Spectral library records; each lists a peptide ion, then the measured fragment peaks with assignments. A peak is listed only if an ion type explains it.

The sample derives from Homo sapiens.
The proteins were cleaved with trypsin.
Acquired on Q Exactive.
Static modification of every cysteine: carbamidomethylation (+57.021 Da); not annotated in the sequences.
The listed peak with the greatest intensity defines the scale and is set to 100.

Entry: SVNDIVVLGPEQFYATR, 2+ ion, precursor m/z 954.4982
- 1068.511;100 (y9)
- 1280.661;35 (y11)
- 1011.494;33 (y8)
- 1181.597;32 (y10)
- 416.177;29 (b4)
- 1379.745;24 (y12)
- 343.160;20 (int. NDI)
- 610.319;19 (b6-H2O)
- 511.252;17 (b5-H2O)
- 187.108;16 (b2)
- 230.078;13 (int. ND)
- 611.310;12 (b6-NH3)
- 628.330;12 (b6)
- 159.112;12 (a2)
- 501.268;10 (a5)
- 529.253;6 (b5)
- 442.229;5 (int. VNDI)
- 398.164;4 (b4-H2O)
- 120.081;4 (imm. F)
- 175.118;4 (y1)
- 727.396;3 (b7)
- 709.393;3 (b7-H2O)
Certainty: confident

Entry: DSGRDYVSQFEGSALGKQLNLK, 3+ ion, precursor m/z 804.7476
- 120.081;100 (imm. F)
- 129.102;78 (y1-H2O)
- 147.113;61 (y1)
- 800.499;60 (y7)
- 1008.428;52 (b9)
- 793.346;50 (b7)
- 1128.666;40 (y11)
- 913.575;39 (y8)
- 130.086;35 (y1-NH3)
- 216.097;35 (int. SQ)
- 1155.505;27 (b10)
- 101.071;27 (imm. Q)
- 984.615;24 (y9)
- 136.076;22 (imm. Y)
- 880.378;14 (b8)
- 260.196;14 (y2)
- 277.116;13 (int. FE)
- 531.217;12 (b5)
- 564.836;12 (y11++)
- 440.691;12 (b8++)
- 198.087;10 (int. SQ-H2O)
- 487.323;10 (y4)
- 694.275;9 (b6)
- 1285.538;9 (b11 13C)
- 799.075;9 (precursor-NH3+++)
- 374.240;8 (y3)
- 1284.543;8 (b11)
- 102.055;8 (imm. E)
Certainty: probable

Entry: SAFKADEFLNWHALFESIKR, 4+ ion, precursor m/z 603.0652
- 120.081;100 (imm. F)
- 131.082;36 (a2)
- 159.091;25 (imm. W)
- 963.561;23 (y8)
- 175.119;22 (y1)
- 159.075;22 (b2)
- 110.072;21 (imm. H)
- 503.329;20 (y4)
- 550.816;19 (y9++)
- 892.523;17 (y7)
- 749.350;17 (b7)
- 632.375;15 (y5)
- 779.444;14 (y6)
- 700.874;13 (y11++)
- 896.417;12 (b8)
- 303.213;11 (y2)
- 102.055;11 (imm. E)
- 252.169;10 (y4++)
- 276.171;10 (int. FK)
- 209.103;9 (int. HA)
- 757.418;9 (y12++)
- 187.071;8 (int. AD)
- 173.128;7 (int. SI-CO)
- 1100.599;6 (y9)
- 482.277;6 (y8++)
- 324.142;6 (int. WH)
- 643.846;5 (y10++)
- 988.487;5 (y16++)
- 416.293;5 (y3)
- 620.297;5 (b6)
- 201.122;5 (int. SI)
- 316.113;5 (int. ADE)
- 228.133;4 (int. LN)
- 245.076;3 (int. DE)
- 306.143;2 (b3)
- 598.806;2 (precursor-NH3++++)
- 1009.494;2 (b9)
Certainty: confident